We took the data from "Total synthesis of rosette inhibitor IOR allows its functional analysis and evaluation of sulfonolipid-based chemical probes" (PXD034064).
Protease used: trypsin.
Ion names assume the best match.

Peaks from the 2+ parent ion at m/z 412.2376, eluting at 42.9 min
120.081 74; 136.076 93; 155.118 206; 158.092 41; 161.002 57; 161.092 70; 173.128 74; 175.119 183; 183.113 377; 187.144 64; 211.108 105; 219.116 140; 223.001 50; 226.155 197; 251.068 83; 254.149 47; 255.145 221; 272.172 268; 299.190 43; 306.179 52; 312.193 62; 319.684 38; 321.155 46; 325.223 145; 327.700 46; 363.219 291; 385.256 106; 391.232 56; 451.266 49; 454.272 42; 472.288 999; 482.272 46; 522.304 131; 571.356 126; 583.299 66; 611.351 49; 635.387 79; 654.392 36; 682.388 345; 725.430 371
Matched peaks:
175.119,y1
451.266,y3
522.304,y4
635.387,y5
158.092,y1-NH3
321.155,y2-NH3
161.092,a2
136.076,immonium Y
Peptide candidates:
* TSLALYR (strong, 90%)
Mods: none | Elemental formula: C37H62N10O11 | Calculated mass: 822.4600 Da | Error: +0.8 ppm | Backbone bonds with an ion: 4 of 6 | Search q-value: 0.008 | Observed mass: 822.461 Da | Residues the ladder does not order: T1-S2, L5-Y6